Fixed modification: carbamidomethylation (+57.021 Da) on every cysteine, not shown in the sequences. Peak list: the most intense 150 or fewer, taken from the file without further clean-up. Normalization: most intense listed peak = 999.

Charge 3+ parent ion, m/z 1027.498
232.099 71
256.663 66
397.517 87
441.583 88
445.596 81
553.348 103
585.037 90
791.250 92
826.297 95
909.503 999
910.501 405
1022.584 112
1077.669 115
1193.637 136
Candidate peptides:
* NDIGTSGYSQEVVCYTLGNIPQMPLAPR (prob. 0.60)
Observed mass: 3079.472 Da
Fragment ions: 909.503 = y8+, 910.501 = y8+ iso1, 1193.637 = y11+, 1022.584 = y9+, 553.348 = y5+

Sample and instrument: The sample analysed here came from Mus musculus. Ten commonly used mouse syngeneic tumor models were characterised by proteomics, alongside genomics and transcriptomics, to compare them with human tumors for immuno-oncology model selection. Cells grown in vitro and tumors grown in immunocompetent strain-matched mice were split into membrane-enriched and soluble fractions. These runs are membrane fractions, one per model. Recorded for this sample: strain: 4T1; tumor type: breast cancer; extract: membrane-enriched fraction. Cleavage enzyme: trypsin. Acquisition details: instrument Q Exactive, fragmentation HCD.